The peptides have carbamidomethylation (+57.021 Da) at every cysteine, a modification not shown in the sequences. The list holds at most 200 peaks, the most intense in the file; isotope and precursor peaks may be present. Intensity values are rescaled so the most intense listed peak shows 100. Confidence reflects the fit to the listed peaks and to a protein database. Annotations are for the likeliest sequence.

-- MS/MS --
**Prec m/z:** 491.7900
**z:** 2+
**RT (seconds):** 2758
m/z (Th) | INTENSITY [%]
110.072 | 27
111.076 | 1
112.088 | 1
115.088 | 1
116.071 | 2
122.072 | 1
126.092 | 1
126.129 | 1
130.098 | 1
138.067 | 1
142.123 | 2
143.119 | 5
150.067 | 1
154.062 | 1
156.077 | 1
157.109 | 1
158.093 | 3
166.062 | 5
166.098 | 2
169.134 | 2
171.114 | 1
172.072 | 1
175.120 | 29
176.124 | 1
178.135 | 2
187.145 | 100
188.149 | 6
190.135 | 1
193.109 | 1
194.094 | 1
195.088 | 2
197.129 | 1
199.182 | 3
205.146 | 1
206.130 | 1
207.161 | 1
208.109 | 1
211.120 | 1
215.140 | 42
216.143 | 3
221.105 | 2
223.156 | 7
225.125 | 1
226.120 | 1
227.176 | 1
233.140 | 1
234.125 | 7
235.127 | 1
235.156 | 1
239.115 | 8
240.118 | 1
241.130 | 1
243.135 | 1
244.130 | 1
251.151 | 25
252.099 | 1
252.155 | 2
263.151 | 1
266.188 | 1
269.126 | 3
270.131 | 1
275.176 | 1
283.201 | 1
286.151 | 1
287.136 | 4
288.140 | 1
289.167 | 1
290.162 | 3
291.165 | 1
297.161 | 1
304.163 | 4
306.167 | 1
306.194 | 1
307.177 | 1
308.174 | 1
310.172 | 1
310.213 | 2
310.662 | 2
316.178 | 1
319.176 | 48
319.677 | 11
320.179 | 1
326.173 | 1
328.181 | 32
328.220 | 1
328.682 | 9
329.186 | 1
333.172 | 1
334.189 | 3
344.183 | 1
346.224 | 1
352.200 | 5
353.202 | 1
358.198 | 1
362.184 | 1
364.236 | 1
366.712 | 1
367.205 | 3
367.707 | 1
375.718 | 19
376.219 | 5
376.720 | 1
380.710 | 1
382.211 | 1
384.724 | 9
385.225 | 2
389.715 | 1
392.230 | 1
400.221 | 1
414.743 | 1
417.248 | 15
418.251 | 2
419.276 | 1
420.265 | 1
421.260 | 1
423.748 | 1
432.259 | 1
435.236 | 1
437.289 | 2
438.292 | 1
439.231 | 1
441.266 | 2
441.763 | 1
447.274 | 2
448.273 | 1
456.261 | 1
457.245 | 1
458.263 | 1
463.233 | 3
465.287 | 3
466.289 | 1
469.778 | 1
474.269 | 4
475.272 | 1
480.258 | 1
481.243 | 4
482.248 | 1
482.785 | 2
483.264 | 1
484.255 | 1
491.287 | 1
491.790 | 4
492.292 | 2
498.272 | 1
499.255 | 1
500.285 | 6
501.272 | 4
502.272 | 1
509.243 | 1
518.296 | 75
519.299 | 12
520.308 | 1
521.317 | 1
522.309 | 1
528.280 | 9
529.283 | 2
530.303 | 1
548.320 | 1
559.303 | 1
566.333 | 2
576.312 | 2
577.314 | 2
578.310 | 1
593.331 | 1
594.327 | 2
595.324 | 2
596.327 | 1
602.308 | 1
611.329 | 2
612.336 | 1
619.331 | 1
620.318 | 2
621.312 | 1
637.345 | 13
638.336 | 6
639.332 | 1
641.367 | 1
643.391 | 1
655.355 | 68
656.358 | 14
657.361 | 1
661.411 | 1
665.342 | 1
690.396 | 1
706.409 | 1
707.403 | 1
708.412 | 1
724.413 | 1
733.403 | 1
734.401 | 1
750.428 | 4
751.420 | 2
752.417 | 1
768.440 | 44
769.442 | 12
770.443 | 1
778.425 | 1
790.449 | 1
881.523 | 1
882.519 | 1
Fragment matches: immonium H = 110.072, immonium H iso1 = 111.076, immonium R-NH3 = 112.088, y1-H2O = 157.109, y1-NH3 = 158.093, y1 = 175.120, y1 iso1 = 176.124, a2 = 187.145, a2 iso1 = 188.149, b2-H2O = 197.129, LL-CO internal = 199.182, HT-CO internal = 211.120, b2 = 215.140, b2 iso1 = 216.143, HT-H2O internal = 221.105, LH-CO internal = 223.156, LE-H2O internal = 225.125, LL internal = 227.176, HT internal = 239.115, HT internal iso1 = 240.118, LE internal = 243.135, LH internal = 251.151, LH internal iso1 = 252.155, y2-H2O = 286.151, y2-NH3 = 287.136, y2-NH3 iso1 = 288.140, y2 = 304.163, b3-H2O = 310.213, y5-H2O(2+) = 319.176, y5-H2O(2+) iso1 = 319.677, y5-H2O(2+) iso2 = 320.179, TLE-H2O internal = 326.173, y5(2+) = 328.181, y5(2+) iso1 = 328.682, y5(2+) iso2 = 329.186, LHT-H2O internal = 334.189, TLE internal = 344.183, LHT internal = 352.200, LHT internal iso1 = 353.202, LLH internal = 364.236, y6-H2O(2+) = 375.718, y6-H2O(2+) iso1 = 376.219, y6-H2O(2+) iso2 = 376.720, y6(2+) = 384.724, y6(2+) iso1 = 385.225, y3-NH3 = 400.221, y3 = 417.248, y3 iso1 = 418.251, y7-H2O(2+) = 432.259, a4 = 437.289, a4 iso1 = 438.292, y7(2+) = 441.266, b4-H2O = 447.274, b4-H2O iso1 = 448.273, b4 = 465.287, b4 iso1 = 466.289, HTLE internal = 481.243, HTLE internal iso1 = 482.248, precursor-H2O(2+) = 482.785, precursor(2+) = 491.790, precursor(2+) iso1 = 492.292, y4-H2O = 500.285, y4-NH3 = 501.272, y4-NH3 iso1 = 502.272, y4 = 518.296, y4 iso1 = 519.299, b5-H2O = 548.320, b5 = 566.333, y5-H2O = 637.345, y5 = 655.355, y5 iso1 = 656.358, y5 iso2 = 657.361, b6-H2O = 661.411, y6-H2O = 750.428, y6-NH3 = 751.420, y6-NH3 iso1 = 752.417, y6 = 768.440, y6 iso1 = 769.442, y6 iso2 = 770.443, b7-H2O = 790.449, y7 = 881.523, y7 iso1 = 882.519
Best hit: TLLHTLER
Estimated confidence: 0.99
Also possible: none
Molecular formula: C43H75N13O13; Cleavages seen: 7 of 7; Protein: Acetyl-CoA acetyltransferase, cytosolic (ACAT2, Q9BWD1); Protein positions: 365-372; Species: Homo sapiens; Precursor neutral mass: 981.565 Da; Order not shown by the fragments: none

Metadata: Source species: Homo sapiens. The data were collected using HCD fragmentation.